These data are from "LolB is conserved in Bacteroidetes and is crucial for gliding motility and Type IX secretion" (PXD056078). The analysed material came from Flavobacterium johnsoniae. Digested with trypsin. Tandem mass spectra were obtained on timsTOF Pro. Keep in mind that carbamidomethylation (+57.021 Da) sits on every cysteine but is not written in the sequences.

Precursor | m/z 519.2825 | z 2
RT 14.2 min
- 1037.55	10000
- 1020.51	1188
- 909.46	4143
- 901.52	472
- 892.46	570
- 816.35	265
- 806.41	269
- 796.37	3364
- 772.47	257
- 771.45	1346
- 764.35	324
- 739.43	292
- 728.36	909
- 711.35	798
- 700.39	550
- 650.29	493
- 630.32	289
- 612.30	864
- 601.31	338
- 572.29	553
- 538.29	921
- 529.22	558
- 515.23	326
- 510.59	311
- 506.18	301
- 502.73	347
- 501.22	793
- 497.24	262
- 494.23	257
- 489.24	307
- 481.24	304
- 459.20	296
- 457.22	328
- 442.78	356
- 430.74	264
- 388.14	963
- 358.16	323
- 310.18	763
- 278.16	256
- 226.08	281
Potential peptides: {"KIEEEVYK": "95%"}
Chemical formula: C47H76N10O16
Precursor mass error: +6.1 ppm
Matched intensity: 64%
Cleavages seen: 4 of 7
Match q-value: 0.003
Residues whose order the peaks leave open: E5-V6, Y7-K8
Peak identities:
310.18 → y2 +YK
538.29 → y4 +EV
796.37 → y6 +EE
909.46 → y7 +I
612.30 → b5-NH3
711.35 → b6-NH3
1037.55 → parent
358.16 → int(EEV)
388.14 → int(EEE)
501.22 → int(IEEE)